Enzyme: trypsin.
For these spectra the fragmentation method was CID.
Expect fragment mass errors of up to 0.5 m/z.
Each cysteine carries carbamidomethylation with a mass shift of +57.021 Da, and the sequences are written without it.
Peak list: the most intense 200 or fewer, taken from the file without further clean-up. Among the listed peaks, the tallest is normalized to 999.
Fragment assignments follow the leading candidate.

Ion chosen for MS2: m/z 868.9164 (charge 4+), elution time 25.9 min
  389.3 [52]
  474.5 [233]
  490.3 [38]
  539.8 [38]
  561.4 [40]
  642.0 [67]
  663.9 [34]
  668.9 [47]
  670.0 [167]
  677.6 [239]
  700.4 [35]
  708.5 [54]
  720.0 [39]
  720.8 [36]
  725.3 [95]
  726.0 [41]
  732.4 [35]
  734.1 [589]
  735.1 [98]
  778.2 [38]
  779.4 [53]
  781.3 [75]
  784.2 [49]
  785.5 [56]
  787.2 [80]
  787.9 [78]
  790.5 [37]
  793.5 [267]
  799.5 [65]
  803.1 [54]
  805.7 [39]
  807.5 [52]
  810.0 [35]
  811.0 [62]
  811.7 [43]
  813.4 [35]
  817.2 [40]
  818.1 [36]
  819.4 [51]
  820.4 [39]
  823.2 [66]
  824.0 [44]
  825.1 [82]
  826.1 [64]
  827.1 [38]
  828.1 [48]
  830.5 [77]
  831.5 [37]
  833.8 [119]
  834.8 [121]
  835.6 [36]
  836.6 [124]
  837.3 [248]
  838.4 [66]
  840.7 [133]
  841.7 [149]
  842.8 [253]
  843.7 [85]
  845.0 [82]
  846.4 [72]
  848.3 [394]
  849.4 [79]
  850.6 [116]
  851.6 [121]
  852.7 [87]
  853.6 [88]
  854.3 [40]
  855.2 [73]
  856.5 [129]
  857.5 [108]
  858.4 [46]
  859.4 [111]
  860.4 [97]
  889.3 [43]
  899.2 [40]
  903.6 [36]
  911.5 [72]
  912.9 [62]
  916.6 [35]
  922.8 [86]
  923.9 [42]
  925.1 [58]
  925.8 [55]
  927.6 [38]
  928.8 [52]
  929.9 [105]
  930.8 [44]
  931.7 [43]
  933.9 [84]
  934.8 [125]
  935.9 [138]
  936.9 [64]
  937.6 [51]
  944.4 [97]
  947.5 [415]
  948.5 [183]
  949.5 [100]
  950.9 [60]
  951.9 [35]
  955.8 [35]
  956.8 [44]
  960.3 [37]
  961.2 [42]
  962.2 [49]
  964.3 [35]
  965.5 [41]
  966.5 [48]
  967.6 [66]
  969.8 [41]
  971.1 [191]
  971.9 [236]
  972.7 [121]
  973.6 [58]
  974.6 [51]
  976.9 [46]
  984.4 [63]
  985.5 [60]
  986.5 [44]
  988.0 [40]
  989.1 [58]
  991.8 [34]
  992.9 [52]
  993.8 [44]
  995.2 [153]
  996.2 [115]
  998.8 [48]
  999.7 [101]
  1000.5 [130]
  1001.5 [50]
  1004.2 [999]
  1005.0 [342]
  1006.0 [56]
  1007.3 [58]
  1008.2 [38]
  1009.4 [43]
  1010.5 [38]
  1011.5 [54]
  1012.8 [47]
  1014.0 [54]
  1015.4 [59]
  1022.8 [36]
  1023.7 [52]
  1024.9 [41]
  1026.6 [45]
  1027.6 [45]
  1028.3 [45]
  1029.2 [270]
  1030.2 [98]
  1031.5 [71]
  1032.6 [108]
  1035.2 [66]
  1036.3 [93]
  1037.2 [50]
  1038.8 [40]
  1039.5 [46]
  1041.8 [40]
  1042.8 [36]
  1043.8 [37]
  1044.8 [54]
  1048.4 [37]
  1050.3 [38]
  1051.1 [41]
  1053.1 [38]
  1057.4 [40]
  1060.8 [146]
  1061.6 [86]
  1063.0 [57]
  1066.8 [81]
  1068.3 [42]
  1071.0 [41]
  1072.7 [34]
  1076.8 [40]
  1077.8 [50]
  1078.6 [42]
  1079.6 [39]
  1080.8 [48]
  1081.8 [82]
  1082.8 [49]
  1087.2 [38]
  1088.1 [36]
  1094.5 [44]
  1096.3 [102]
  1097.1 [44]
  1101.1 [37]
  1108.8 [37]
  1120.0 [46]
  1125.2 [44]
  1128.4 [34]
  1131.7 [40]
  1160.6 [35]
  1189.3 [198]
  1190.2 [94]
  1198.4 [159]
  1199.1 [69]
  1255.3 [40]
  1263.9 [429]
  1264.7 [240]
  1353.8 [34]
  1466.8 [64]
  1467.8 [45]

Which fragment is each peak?
389.3 = y3 | 490.3 = y4 | 561.4 = y5 | 850.6 = y8 | 947.5 = y9 | 474.5 = y9²⁺ | 1004.2 = y18²⁺ | 670.0 = y18³⁺ | 1060.8 = y19²⁺ | 1096.3 = y20²⁺ | 700.4 = b5 | 677.6 = b11²⁺ | 1466.8 = b12 | 734.1 = b12²⁺ | 1198.4 = b20²⁺ | 1263.9 = b21²⁺ | 1189.3 = b20-H2O²⁺ | 995.2 = y18-H2O²⁺ or b26³⁺ | 948.5 = y9 iso1 | 1467.8 = b12 iso1

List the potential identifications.
LDRWEPELNEAIPNDERDTTMPAAM[+15.9949]ATTLR (confidence 0.99)

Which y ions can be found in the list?
y3, y4, y5, y8, y9, y18, y19 and y20.

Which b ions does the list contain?
b5, b11, b12, b20 and b21.